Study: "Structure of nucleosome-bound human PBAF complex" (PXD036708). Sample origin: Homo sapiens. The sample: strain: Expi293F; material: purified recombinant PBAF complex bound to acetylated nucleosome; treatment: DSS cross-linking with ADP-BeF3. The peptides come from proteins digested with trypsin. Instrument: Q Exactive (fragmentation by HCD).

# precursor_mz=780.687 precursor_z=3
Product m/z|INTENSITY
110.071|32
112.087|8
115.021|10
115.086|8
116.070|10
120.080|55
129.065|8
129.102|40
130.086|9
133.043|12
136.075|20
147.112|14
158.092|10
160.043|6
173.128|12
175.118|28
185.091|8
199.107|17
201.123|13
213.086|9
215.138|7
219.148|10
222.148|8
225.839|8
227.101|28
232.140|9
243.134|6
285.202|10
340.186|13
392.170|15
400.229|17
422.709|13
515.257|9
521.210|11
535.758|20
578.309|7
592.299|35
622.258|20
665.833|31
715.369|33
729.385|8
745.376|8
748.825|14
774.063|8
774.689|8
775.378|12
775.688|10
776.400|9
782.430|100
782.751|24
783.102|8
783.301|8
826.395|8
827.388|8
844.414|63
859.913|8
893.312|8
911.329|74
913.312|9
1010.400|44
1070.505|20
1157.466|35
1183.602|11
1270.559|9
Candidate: RKN[Deamidated]DTLDPELFVEC[Carbamidomethyl]TEC[Carbamidomethyl]GR [0.98]
PTMs: deamidation on N3, carbamidomethylation on C14 and carbamidomethylation on C17; Molecular formula: C96H154N28O36S2; Calculated monoisotopic mass: 2339.0522 Da; Explained intensity: 64%; Organism: Homo sapiens; Measured neutral mass: 2339.039 Da; Order not fixed by the main ion series: R1-K2, T5-L6, P8-E9, E13-C14
Identified fragments: 175.118 y1; 232.140 y2; 392.170 y3; 521.210 y4; 622.258 y5; 911.329 y7; 1010.400 y8; 1157.466 y9; 1270.559 y10; 748.825 y12²⁺; 285.202 b2; 400.229 b3; 515.257 b4; 729.385 b6; 844.414 b7; 422.709 b7²⁺; 1070.505 b9; 535.758 b9²⁺; 1183.602 b10; 592.299 b10²⁺; 665.833 b11²⁺; 715.369 b12²⁺; 859.913 b14²⁺; 158.092 y1-NH3; 893.312 y7-H2O; 826.395 b7-H2O; 827.388 b7-NH3; 774.689 prec-H2O³⁺; 185.091 internal DP-CO; 199.107 internal PE-CO; 213.086 internal DP; 215.138 internal TL; 227.101 internal PE; 243.134 internal EL; 340.186 internal PEL; 112.087 imm. R-NH3; 120.080 imm. F; 133.043 imm. C(cam)